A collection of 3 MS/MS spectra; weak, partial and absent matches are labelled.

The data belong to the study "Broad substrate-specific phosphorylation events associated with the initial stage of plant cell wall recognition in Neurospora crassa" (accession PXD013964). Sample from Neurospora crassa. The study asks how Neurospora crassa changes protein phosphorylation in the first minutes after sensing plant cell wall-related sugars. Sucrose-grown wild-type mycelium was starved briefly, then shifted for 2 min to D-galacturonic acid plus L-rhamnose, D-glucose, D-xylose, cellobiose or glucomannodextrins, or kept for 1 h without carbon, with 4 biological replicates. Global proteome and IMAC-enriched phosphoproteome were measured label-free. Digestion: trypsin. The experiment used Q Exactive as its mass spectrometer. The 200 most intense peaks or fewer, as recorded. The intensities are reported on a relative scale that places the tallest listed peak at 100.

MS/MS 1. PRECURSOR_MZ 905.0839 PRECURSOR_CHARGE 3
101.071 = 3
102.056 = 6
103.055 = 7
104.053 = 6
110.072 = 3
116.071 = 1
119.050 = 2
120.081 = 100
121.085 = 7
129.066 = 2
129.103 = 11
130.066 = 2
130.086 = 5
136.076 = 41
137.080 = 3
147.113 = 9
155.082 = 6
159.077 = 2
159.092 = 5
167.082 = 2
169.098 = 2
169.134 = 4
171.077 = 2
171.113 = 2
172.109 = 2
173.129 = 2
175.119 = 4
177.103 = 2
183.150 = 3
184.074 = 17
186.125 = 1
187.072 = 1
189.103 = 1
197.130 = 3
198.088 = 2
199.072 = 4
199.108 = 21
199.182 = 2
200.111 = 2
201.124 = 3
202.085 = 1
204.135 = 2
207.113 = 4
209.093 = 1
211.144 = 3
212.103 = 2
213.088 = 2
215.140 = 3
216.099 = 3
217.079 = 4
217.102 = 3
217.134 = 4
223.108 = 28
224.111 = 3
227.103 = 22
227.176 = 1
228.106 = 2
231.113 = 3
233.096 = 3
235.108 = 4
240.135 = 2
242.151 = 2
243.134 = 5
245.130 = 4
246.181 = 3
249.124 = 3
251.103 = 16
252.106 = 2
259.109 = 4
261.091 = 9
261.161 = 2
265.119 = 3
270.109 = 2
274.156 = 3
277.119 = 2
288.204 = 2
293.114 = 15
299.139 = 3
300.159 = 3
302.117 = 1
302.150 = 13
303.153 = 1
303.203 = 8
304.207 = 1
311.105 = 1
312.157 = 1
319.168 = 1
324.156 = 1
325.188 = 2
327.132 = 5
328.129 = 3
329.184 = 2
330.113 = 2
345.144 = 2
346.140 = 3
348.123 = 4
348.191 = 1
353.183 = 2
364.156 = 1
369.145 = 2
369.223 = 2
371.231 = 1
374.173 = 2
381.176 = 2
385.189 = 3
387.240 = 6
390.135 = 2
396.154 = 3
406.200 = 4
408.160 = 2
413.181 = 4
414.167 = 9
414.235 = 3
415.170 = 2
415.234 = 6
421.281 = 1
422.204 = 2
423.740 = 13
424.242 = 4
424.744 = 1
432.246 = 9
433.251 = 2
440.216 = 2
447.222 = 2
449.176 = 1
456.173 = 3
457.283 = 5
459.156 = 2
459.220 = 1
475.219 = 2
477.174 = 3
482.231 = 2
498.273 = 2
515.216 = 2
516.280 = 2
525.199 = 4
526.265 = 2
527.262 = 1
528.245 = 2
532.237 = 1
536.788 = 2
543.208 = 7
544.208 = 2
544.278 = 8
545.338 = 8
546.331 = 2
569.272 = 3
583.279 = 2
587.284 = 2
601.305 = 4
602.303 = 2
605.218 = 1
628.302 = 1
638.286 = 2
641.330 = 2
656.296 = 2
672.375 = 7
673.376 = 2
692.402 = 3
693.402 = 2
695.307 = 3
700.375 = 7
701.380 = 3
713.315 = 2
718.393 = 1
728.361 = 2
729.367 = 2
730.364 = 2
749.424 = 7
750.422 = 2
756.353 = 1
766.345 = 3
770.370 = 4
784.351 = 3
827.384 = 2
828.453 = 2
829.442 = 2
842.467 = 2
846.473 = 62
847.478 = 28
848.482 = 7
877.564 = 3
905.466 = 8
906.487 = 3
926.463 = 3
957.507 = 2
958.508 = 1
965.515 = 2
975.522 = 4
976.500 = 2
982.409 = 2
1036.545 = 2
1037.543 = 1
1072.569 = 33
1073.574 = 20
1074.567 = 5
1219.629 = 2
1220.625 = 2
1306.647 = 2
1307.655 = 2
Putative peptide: SYYELGASEMEFSFPEPGFLEGVK
Certainty: confident
Other contenders: none
Share of listed intensity explained: 73%
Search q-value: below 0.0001
Neutral mass: 2712.230 Da
Marked peaks:
ion	m/z
internal GA-CO	101.071
imm. E	102.056
imm. M	104.053
imm. F	120.081
imm. F M+1	121.085
internal GA	129.066
y1-H2O	129.103
y1-NH3	130.086
imm. Y	136.076
imm. Y M+1	137.080
y1	147.113
internal PG	155.082
internal AS	159.077
internal LG	171.113
internal EG	187.072
internal GAS-H2O	198.088
internal PE-CO	199.108
internal PE-CO M+1	200.111
internal FS-CO	207.113
internal PE-H2O	209.093
internal EL-CO	215.140
internal GAS	216.099
internal FP-CO	217.134
a2	223.108
a2 M+1	224.111
internal PE	227.103
internal PE M+1	228.106
b2-H2O	233.096
internal FS	235.108
internal LGA	242.151
internal EL	243.134
internal FP	245.130
y2	246.181
internal EF-CO	249.124
b2	251.103
b2 M+1	252.106
internal EF-H2O	259.109
internal EM	261.091
internal FL	261.161
internal YE-CO	265.119
internal EF	277.119
internal YE	293.114
internal YY-CO	299.139
internal PGF	302.150
internal PGF M+1	303.153
y3	303.203
y3 M+1	304.207
internal PEP	324.156
internal YY	327.132
internal LGAS	329.184
internal SEM-H2O	330.113
internal GASE	345.144
internal SEM	348.123
internal FPE	374.173
internal PEPG	381.176
internal EME	390.135
b3-H2O	396.154
internal YEL	406.200
internal MEF	408.160
b3	414.167
y4-H2O	414.235
b3 M+1	415.170
internal PGFL	415.234
y8++	423.740
y8++ M+1	424.242
y8++ M+2	424.744
y4	432.246
y4 M+1	433.251
internal GFLE	447.222
a4	515.216
b4-H2O	525.199
internal PEPGF	528.245
y10++	536.788
b4	543.208
b4 M+1	544.208
internal PGFLE	544.278
a5	628.302
b5-H2O	638.286
internal PEPGFL	641.330
b5	656.296
y6	692.402
y6 M+1	693.402
b6-H2O	695.307
b6	713.315
y7	749.424
y7 M+1	750.422
a7	756.353
b7-H2O	766.345
b7	784.351
y8-H2O	828.453
y8-NH3	829.442
y8	846.473
y8 M+1	847.478
y8 M+2	848.482
y9-H2O	957.507
y9-H2O M+1	958.508
y9	975.522
b9-H2O	982.409
y10	1072.569
y10 M+1	1073.574
y11	1219.629
y11 M+1	1220.625

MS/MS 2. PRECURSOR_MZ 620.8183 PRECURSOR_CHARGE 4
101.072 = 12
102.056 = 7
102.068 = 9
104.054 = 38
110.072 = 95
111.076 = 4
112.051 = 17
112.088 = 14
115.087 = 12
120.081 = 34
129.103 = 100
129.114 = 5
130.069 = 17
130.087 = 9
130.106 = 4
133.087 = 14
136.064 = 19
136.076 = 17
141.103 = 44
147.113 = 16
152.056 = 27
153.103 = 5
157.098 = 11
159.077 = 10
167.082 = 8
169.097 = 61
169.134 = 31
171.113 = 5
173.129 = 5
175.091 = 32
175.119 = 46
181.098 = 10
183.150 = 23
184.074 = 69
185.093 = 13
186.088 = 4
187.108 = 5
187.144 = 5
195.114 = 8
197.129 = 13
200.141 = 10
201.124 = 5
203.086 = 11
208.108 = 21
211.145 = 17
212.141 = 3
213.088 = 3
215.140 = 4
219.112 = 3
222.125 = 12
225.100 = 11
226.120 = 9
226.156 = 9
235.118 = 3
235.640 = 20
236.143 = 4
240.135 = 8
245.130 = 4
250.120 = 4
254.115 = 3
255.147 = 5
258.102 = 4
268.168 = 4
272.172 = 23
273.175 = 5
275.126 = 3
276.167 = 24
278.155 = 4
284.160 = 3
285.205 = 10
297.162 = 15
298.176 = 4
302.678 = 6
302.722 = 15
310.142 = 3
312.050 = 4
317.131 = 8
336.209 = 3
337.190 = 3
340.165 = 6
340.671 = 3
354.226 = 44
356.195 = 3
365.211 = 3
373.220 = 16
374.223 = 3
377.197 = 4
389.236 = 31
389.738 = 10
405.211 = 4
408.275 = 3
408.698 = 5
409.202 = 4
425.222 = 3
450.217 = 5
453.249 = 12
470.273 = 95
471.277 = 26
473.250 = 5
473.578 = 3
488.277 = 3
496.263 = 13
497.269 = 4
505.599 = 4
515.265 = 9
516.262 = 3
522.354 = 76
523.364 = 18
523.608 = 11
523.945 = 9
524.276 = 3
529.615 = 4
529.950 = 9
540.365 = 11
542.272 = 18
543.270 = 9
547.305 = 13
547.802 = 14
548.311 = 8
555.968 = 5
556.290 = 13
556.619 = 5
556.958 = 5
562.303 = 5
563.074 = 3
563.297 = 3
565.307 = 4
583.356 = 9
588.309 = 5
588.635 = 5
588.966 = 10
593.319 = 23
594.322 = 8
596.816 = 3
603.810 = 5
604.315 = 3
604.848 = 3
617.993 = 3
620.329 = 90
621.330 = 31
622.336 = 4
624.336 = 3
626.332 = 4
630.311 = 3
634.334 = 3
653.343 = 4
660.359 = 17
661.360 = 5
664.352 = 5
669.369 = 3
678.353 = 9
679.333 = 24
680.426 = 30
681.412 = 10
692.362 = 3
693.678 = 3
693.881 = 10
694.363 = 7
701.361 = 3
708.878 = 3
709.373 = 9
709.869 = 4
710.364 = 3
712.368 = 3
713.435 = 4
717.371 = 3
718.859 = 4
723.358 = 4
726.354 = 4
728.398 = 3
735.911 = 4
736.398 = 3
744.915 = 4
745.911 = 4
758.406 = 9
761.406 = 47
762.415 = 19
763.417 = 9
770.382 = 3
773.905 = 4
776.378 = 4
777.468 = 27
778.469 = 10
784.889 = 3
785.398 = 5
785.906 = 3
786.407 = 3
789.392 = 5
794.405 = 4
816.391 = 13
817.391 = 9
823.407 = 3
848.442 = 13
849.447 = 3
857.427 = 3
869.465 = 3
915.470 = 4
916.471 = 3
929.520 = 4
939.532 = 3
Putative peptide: APVSAS(+79.97)PLLPRSPAAHSPAPPHSR
Certainty: tentative
Other contenders: APVSASPLLPRS(+79.97)PAAHSPAPPHSR [doubtful]; APVS(+79.97)ASPLLPRSPAAHSPAPPHSR [doubtful]; APVSASPLLPRSPAAHS(+79.97)PAPPHSR [doubtful]
The site of the modification is ambiguous.
Neutral mass: 2479.244 Da
Marked peaks, assuming the first:
ion	m/z
imm. H	110.072
imm. H M+1	111.076
imm. R-NH3	112.088
imm. R	129.114
a2	141.103
b2	169.097
y1	175.119
y6+++	222.125
internal PAA	240.135
b3	268.168
internal PVS	284.160
y5++	297.162
b4-H2O	337.190
internal PAAH	377.197
y4	496.263
y4 M+1	497.269
y5	593.319
y5 M+1	594.322
y12-H2O++	603.810
y12-H2O++ M+1	604.315
y6	664.352
y7	761.406
y7 M+1	762.415
y7 M+2	763.417
y15-H2O++	773.905
y8	848.442
y8 M+1	849.447

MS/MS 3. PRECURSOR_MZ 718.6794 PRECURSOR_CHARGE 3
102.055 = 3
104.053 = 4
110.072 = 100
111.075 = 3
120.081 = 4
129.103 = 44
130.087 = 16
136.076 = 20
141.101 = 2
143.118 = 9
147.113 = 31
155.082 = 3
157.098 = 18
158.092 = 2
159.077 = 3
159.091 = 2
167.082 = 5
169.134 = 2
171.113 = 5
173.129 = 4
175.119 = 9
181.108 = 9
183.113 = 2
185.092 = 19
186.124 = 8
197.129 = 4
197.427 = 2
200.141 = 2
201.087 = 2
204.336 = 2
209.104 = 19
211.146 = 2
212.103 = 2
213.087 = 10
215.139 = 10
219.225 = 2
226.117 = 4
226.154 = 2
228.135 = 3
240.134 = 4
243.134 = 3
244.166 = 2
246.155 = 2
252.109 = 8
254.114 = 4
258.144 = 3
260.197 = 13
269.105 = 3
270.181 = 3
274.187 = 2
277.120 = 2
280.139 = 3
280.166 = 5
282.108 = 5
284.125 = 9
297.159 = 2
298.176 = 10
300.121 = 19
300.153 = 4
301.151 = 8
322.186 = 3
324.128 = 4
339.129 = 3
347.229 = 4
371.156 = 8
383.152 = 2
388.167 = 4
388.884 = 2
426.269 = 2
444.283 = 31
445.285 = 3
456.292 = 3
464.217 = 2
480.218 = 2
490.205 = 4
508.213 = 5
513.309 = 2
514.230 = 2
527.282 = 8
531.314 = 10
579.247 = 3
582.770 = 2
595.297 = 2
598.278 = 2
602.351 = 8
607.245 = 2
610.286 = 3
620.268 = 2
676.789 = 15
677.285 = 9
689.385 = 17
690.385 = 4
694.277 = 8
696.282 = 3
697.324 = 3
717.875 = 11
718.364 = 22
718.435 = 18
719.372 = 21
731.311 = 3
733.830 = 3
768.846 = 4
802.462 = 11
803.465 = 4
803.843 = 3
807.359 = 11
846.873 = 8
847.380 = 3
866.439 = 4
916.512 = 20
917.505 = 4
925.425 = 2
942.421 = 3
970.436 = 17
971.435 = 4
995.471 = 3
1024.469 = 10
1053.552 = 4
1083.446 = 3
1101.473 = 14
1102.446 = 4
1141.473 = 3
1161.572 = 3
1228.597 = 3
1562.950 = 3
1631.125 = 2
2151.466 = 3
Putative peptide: SPDAHADLYMHNLSASPSLK
Certainty: confident
Other contenders: none
Share of listed intensity explained: 69%
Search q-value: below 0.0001
Neutral mass: 2153.016 Da
Marked peaks:
ion	m/z
imm. M	104.053
imm. H	110.072
imm. H M+1	111.075
y1-H2O	129.103
y1-NH3	130.087
imm. Y	136.076
y1	147.113
a2	157.098
internal SA	159.077
b2-H2O	167.082
internal AH-CO	181.108
b2	185.092
internal NL-CO	200.141
internal AH	209.104
internal PD	213.087
internal NL	228.135
internal HN	252.109
y2	260.197
internal MH	269.105
internal AHA	280.139
internal PSL-H2O	280.166
b3-H2O	282.108
internal PDA	284.125
internal PSL	298.176
b3	300.121
internal ADL	300.153
internal DAH	324.128
y3	347.229
b4	371.156
internal MHN	383.152
y4-H2O	426.269
y4	444.283
y4 M+1	445.285
a5	480.218
b5-H2O	490.205
b5	508.213
y5-H2O	513.309
y10++	527.282
y5	531.314
b6	579.247
y6	602.351
internal PDAHAD	607.245
b12++	676.789
b12++ M+1	677.285
y7	689.385
y7 M+1	690.385
b7	694.277
y8	802.462
y8 M+1	803.465
b15-NH3++	803.843
b8	807.359
b16-H2O++	846.873
b16-H2O++ M+1	847.380
y9	916.512
b9	970.436
b9 M+1	971.435
b19-H2O++	995.471
y10	1053.552
b10-H2O	1083.446
b10	1101.473